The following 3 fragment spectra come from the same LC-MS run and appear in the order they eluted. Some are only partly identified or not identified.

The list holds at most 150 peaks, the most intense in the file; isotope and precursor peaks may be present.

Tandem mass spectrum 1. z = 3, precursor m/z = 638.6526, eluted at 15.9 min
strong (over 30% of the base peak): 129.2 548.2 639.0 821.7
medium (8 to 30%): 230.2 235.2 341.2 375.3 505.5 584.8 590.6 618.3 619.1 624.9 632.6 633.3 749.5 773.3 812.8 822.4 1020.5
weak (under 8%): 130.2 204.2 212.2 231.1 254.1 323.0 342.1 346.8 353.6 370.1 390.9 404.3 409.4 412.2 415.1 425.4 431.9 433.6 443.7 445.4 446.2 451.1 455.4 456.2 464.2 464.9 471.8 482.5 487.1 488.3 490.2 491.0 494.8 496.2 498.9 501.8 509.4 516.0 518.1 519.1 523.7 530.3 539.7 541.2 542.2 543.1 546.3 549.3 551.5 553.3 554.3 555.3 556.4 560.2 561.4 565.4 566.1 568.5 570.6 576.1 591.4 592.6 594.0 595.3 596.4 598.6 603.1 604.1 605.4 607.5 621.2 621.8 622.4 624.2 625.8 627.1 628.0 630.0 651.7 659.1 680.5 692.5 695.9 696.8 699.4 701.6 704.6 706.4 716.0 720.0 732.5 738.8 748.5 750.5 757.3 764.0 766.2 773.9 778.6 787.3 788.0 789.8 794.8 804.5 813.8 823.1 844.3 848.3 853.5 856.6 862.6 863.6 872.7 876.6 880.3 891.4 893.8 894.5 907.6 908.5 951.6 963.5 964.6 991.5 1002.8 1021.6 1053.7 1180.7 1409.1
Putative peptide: TK[Carbamyl]PHC[Carbamidomethyl]NIGTIGHVDHGK - unlikely / [Carbamyl]-TKPHC[Carbamidomethyl]NIGTIGHVDHGK - unlikely
These differ only in where the modification sits.
Fragment annotation for the leading candidate:
| m/z | ion |
|---|---|
| 129.2 | y1-H2O |
| 204.2 | y2 |
| 341.2 | y3 |
| 346.8 | y6^2 |
| 370.1 | b3 |
| 375.3 | y7^2 |
| 431.9 | y8^2 |
| 456.2 | y4 |
| 548.2 | y15^3 |
| 555.3 | y5 |
| 624.2 | y12^2 |
| 692.5 | y6 |
| 749.5 | y7 |
| 750.5 | y7+i |
| 773.3 | y14^2 |
| 787.3 | b14^2 |
| 812.8 | y15-H2O^2 or y15-NH3^2 |
| 821.7 | y15^2 |
| 862.6 | y8 |
| 863.6 | y8+i |
| 894.5 | b7 |
| 963.5 | y9 |
| 1020.5 | y10 |
| 1021.6 | y10+i |

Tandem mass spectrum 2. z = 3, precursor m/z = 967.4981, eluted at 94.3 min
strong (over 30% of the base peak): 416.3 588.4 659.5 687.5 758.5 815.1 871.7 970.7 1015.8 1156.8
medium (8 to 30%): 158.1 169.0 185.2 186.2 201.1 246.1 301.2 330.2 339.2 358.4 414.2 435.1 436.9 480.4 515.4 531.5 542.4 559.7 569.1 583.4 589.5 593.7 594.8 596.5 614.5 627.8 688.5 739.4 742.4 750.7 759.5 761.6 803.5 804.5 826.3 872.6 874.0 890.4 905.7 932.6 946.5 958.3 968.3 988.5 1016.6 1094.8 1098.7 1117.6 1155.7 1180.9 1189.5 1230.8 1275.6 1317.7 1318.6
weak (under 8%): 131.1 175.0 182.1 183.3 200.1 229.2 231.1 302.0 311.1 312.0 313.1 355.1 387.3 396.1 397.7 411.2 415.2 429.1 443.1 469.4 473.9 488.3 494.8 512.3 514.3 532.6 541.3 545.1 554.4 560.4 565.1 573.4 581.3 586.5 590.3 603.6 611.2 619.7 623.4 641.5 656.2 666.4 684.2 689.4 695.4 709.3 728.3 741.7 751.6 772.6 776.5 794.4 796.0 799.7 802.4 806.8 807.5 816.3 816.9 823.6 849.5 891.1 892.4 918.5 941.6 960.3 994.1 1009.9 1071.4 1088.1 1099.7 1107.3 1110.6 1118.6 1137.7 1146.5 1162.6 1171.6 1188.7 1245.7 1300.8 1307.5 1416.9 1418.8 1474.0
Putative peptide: [Carbamyl]-EQIKNFGQEAEVTEVGQVLAVGDGIAR - likely
Fragment annotation:
| m/z | ion |
|---|---|
| 158.1 | y1-NH3 |
| 229.2 | y2-NH3 |
| 246.1 | y2 |
| 301.2 | b2 |
| 414.2 | b3 |
| 416.3 | y4 |
| 531.5 | y5 |
| 532.6 | y5+i |
| 542.4 | b4 |
| 588.4 | y6 |
| 589.5 | y6+i |
| 659.5 | b11^2 |
| 687.5 | y7 |
| 688.5 | y7+i |
| 758.5 | y8 |
| 803.5 | b6 |
| 815.1 | b14-H2O^2 |
| 871.7 | y9 |
| 872.6 | y9+i |
| 970.7 | y10 |
| 988.5 | b8 |
| 1015.8 | b18^2 |
| 1098.7 | y11 |
| 1099.7 | y11+i |
| 1117.6 | b9 |
| 1118.6 | b9+i |
| 1137.7 | y12-H2O |
| 1155.7 | y12 |
| 1188.7 | b10 |
| 1300.8 | y25^2 |
| 1317.7 | b11 |
| 1318.6 | b11+i |
| 1416.9 | b12 |

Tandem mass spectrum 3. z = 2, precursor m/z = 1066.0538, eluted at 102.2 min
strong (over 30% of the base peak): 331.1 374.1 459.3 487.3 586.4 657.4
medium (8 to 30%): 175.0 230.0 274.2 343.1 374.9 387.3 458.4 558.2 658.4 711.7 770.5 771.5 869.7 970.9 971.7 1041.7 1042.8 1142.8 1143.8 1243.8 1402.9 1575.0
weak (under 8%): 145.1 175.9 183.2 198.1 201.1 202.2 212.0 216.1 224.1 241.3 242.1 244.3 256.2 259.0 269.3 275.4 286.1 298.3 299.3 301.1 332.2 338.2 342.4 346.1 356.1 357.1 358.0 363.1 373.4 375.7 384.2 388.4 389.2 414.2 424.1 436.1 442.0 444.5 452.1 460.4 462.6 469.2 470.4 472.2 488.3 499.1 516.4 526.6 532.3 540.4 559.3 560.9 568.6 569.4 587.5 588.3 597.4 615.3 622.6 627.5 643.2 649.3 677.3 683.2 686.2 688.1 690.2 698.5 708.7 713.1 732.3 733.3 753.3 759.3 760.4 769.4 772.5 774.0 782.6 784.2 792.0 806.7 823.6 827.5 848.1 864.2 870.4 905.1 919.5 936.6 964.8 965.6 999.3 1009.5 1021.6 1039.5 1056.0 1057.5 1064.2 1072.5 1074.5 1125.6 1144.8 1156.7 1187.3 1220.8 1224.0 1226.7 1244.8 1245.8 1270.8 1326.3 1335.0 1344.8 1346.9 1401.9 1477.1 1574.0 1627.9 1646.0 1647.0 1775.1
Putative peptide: [Carbamyl]-TNDIAGDGTTTATVLAQAIVR - possible / [Carbamyl]-TNDLAGDGTTTATVLAQAIVR - possible
I/L variants: identical fragment masses.
Fragment annotation for the leading candidate:
| m/z | ion |
|---|---|
| 145.1 | b1 |
| 175.0 | y1 |
| 274.2 | y2 |
| 356.1 | b3-H2O |
| 357.1 | b3-NH3 |
| 374.1 | b3 |
| 387.3 | y3 |
| 388.4 | y3+i |
| 458.4 | y4 |
| 459.3 | a4 |
| 469.2 | b4-H2O |
| 487.3 | b4 |
| 488.3 | b4+i |
| 558.2 | b5 |
| 559.3 | b5+i |
| 586.4 | y5 |
| 587.5 | y5+i |
| 597.4 | b6-H2O |
| 615.3 | b6 |
| 657.4 | y6 |
| 769.4 | b8-H2O |
| 770.5 | y7 |
| 771.5 | y7+i |
| 869.7 | y8 |
| 870.4 | b9-H2O |
| 970.9 | y9 |
| 971.7 | y9+i |
| 1041.7 | y10 |
| 1042.8 | y10+i |
| 1072.5 | b11-H2O |
| 1142.8 | y11 |
| 1143.8 | y11+i |
| 1243.8 | y12 |
| 1244.8 | y12+i |
| 1401.9 | y14 |
| 1574.0 | y16 |
| 1627.9 | y17-NH3 |

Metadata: The specimen is from Methylorubrum extorquens PA1. The protease used was trypsin. The instrument in this experiment was Orbitrap Fusion; ions were fragmented by HCD. Fragments were measured at unit resolution, so match them within 0.5 m/z.